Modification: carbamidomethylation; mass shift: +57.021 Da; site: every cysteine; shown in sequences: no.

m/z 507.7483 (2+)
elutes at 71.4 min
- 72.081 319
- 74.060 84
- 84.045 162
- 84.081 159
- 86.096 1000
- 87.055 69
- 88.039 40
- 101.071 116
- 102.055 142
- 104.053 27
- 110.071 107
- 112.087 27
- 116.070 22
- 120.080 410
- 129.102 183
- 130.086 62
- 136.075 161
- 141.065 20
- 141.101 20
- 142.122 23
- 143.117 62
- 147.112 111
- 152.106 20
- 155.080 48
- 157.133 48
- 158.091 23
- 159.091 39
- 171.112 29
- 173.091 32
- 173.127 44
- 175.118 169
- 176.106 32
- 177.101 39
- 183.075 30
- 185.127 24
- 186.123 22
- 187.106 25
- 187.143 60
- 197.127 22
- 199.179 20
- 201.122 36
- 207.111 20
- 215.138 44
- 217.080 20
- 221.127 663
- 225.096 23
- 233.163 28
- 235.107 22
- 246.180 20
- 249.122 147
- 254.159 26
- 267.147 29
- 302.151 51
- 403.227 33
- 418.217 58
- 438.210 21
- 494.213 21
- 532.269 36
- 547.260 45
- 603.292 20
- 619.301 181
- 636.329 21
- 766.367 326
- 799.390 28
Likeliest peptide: TFFSEVER - near certain, 99%
Modifications: none
Mass error: +0.2 ppm
Intensity explained: 47%
Backbone bonds with an ion: 5 of 7
Stretches of unproven order: T1-F2, V6-E7
Peak annotations: {"175.118": "y1", "403.227": "y3", "532.269": "y4", "619.301": "y5", "766.367": "y6", "249.122": "b2", "158.091": "y1-NH3", "74.060": "a1", "221.127": "a2", "207.111": "internal FS-CO", "217.080": "internal SE", "235.107": "internal FS", "72.081": "Imm-V", "84.045": "Imm-E-H2O", "102.055": "Imm-E", "112.087": "Imm-R-NH3", "120.080": "Imm-F"}

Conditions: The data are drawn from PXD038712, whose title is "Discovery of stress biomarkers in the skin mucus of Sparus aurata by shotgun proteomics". Source organism: Sparus aurata. Sample details: material: skin mucus; treatment: repeated net-handling. Cleavage enzyme: trypsin. Instrument of acquisition: Q Exactive.